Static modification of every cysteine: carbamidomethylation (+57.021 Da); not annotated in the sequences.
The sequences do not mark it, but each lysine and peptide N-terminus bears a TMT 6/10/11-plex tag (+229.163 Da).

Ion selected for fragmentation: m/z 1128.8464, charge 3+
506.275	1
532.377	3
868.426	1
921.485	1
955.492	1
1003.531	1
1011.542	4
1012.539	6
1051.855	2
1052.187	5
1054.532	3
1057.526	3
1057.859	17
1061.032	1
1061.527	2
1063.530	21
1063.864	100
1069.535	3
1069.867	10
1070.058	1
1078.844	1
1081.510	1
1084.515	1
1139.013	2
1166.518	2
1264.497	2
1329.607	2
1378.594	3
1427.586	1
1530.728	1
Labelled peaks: 532.377 -> y2 +RK, 1011.542 -> y6, 506.275 -> y6 2+, 1061.032 -> y13 2+, 868.426 -> b6, 1264.497 -> b9 +NS(ph)D, 955.492 -> y12-H3PO4 2+, 1166.518 -> b9-H3PO4, 1061.527 -> y13 2+ isotope
Matches:
  STAYSENS(ph)DIS(ph)NNKEDYNSDRK (0.70)
  S(ph)TAYSENSDIS(ph)NNKEDYNSDRK (0.05)
  STAYS(ph)ENSDIS(ph)NNKEDYNSDRK (0.05)
The fragments leave the site open.
Protein: Dynamin N-terminal domain-containing protein (PF3D7_0821000, Q8IB44); Organism: Plasmodium falciparum; Neutral mass: 3383.517 Da

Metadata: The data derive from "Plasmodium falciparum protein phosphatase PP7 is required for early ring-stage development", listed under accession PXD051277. Organism of origin: Plasmodium falciparum 3D7. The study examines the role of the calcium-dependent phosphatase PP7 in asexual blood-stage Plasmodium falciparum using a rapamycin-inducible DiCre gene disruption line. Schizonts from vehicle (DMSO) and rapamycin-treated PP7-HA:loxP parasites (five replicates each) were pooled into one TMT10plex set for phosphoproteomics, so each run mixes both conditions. The sample: strain: 3D7 DiCre PP7-HA:loxP; material: schizonts (saponin-lysed parasite pellet); medium: RPMI 1640 with Albumax II in human erythrocytes; extract: SMOAC phosphopeptide enrichment, basic reversed-phase fractionation; tmt channels: vehicle (DMSO) vs rapamycin-induced PP7 disruption, 5 each; fraction: fraction 4. The proteins were cleaved with trypsin. MS instrument: Orbitrap Eclipse | fragmentation: CID.